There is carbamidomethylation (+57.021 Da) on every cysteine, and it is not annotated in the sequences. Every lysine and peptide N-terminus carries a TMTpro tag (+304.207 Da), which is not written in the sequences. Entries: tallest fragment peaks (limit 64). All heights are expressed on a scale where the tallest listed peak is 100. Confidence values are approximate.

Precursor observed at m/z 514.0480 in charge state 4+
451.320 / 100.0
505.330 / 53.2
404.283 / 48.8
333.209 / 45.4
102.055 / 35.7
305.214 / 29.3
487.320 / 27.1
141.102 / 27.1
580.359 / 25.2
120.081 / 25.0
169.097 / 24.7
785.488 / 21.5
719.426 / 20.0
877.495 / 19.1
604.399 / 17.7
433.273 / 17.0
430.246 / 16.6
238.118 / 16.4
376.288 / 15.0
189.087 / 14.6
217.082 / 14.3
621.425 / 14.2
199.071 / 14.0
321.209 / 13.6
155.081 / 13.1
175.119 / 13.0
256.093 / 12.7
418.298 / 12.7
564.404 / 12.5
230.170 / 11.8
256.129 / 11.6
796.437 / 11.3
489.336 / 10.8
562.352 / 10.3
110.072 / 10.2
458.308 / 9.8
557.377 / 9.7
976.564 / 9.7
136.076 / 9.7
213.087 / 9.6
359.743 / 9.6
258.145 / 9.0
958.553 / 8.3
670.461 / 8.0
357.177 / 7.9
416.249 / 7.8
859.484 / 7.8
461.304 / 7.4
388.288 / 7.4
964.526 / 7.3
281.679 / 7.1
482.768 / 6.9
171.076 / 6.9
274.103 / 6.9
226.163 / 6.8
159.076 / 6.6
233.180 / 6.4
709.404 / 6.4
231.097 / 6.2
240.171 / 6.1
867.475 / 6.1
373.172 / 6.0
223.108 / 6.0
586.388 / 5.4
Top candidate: VTVDTGVIPASEEK (0.99)
Formula: C78[13C]14H155N17[15N]4O30
Matched intensity: 65%
Backbone bonds with an ion: 12 of 13
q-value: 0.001
Protein: Eukaryotic translation initiation factor 5B (EIF5B, O60841)
Protein positions: 285-298
Organism: Homo sapiens
Peaks accounted for: 451.320 (y1), 505.330 (b2), 404.283 (b1), 102.055 (E immonium), 305.214 (intact tag), 487.320 (b2-H2O), 141.102 (int PA-CO), 580.359 (y2), 169.097 (int PA), 719.426 (b4), 877.495 (b6), 604.399 (b3), 238.118 (int PAS-H2O), 376.288 (a1), 189.087 (int DT-CO), 217.082 (int DT), 199.071 (int DT-H2O), 256.093 (int DTG-H2O), 256.129 (int PAS), 796.437 (y4), 562.352 (y2-H2O), 976.564 (b7), 258.145 (int TGV), 958.553 (b7-H2O), 859.484 (b6-H2O), 964.526 (y6), 281.679 (y2-H2O 2+), 482.768 (y6 2+), 274.103 (int DTG), 226.163 (y1 2+), 159.076 (int TG), 709.404 (y3), 867.475 (y5), 373.172 (int VDTG), 586.388 (b3-H2O)

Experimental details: Species sampled: Homo sapiens. The sample: strain: HEK293; material: cells; fraction: 8. The protein sample was treated with trypsin for digestion. MS/MS on Q Exactive, fragmentation by HCD.